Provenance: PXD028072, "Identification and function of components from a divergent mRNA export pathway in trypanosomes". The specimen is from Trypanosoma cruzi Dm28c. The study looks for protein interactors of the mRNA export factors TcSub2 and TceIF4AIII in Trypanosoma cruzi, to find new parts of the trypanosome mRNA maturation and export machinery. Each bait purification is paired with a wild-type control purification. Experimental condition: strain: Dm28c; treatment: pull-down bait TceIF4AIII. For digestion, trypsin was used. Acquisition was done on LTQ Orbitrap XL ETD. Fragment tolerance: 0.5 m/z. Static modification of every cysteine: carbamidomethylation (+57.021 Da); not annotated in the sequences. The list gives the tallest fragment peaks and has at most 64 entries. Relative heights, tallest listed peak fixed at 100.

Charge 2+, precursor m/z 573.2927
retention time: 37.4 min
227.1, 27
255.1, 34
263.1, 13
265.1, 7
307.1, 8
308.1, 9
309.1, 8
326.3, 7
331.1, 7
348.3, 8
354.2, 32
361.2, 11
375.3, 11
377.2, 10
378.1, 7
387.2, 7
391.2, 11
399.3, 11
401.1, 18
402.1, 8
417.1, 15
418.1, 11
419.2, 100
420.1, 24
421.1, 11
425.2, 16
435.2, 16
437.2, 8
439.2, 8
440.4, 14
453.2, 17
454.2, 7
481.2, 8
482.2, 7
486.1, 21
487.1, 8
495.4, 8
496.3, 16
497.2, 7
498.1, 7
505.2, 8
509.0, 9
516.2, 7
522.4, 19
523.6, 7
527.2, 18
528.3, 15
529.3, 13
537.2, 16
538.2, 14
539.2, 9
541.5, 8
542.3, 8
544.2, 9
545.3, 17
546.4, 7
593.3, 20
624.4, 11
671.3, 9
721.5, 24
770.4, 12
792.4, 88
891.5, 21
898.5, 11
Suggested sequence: (+26)-DLVAQASSGSGK (prob. 0.85); alternatively anything else (prob. 0.15)
Modified residues: an acetaldehyde adduct on the N-terminus | Error: -1.4 ppm | Cleavages seen: 7 of 11 | Source protein: Probable eukaryotic initiation factor 4A (TCDM_08391, V5ASE8) | Order taken from the database: D1-L2, G9-K12
Marked peaks: {"y4": 348.3, "y5 +S": 435.2, "y6 +S": 522.4, "y7 +A": 593.3, "y8 +Q": 721.5, "y8^2": 361.2, "y9 +A": 792.4, "y10 +V": 891.5, "b2 +(+26)-DL": 255.1, "b3 +V": 354.2, "b4 +A": 425.2, "b6 +QA": 624.4, "y6-NH3": 505.2, "a2": 227.1, "a3": 326.3, "a8": 770.4}